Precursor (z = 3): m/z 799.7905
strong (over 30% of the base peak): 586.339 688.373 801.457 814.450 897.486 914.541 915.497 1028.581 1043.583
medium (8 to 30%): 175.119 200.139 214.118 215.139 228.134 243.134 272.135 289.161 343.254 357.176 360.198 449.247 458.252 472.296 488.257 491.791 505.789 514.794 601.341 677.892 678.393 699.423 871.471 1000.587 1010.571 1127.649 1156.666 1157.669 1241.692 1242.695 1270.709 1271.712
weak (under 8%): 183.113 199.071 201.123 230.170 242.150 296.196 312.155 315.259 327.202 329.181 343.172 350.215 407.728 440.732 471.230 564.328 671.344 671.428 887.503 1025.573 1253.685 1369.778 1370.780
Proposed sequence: [TMT6plex]-IENLDTLVNLEILSLQANR - 99%
Mods: a TMT 6/10/11-plex tag on the N-terminus
Formula: C102[13C]4H182N27[15N]O34
Precursor mass error: +0.8 ppm
Matched intensity: 87%
Protein match: Dynein axonemal assembly factor 1 homolog (sds22, Q9U3W5)
Species: Drosophila melanogaster
Observed mass: 2396.350 Da
Residues the ladder does not order: none
Assignments:
| m/z | ion |
|---|---|
| 175.119 | y1 |
| 183.113 | internal-LS-H2O |
| 200.139 | internal-NL-CO |
| 201.123 | internal-LS |
| 214.118 | internal-VN |
| 215.139 | internal-TL |
| 228.134 | internal-NL |
| 230.170 | cleaved tag |
| 242.150 | internal-LQ |
| 243.134 | internal-LE |
| 272.135 | y2-NH3 |
| 289.161 | y2 |
| 315.259 | a1 |
| 327.202 | internal-LVN |
| 329.181 | internal-SLQ |
| 343.172 | y3-NH3 |
| 343.254 | b1 |
| 357.176 | internal-ENL |
| 360.198 | y3 |
| 471.230 | y4-NH3 |
| 472.296 | b2 |
| 488.257 | y4 |
| 586.339 | b3 |
| 601.341 | y5 |
| 671.344 | y6-NH3 |
| 671.428 | a4 |
| 688.373 | y6 |
| 699.423 | b4 |
| 801.457 | y7 |
| 814.450 | b5 |
| 887.503 | a6 |
| 897.486 | b6-H2O |
| 914.541 | y8 |
| 915.497 | b6 |
| 1000.587 | a7 |
| 1010.571 | b7-H2O |
| 1025.573 | y9-H2O |
| 1028.581 | b7 |
| 1043.583 | y9 |
| 1127.649 | b8 |
| 1156.666 | y10 |
| 1157.669 | y10 13C |
| 1241.692 | b9 |
| 1242.695 | b9 13C |
| 1253.685 | y11-NH3 |
| 1270.709 | y11 |
| 1271.712 | y11 13C |
| 1369.778 | y12 |
| 1370.780 | y12 13C |

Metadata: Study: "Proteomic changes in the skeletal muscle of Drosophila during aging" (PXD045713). Material from Drosophila melanogaster was analysed. Sample conditions: run type: fraction series; strain: w1118; material: thorax (skeletal muscle), male; mixed conditions: age 1 week and 8 weeks; fraction: 1. Protease: trypsin. Precursors were fragmented using HCD; instrument: Orbitrap Fusion.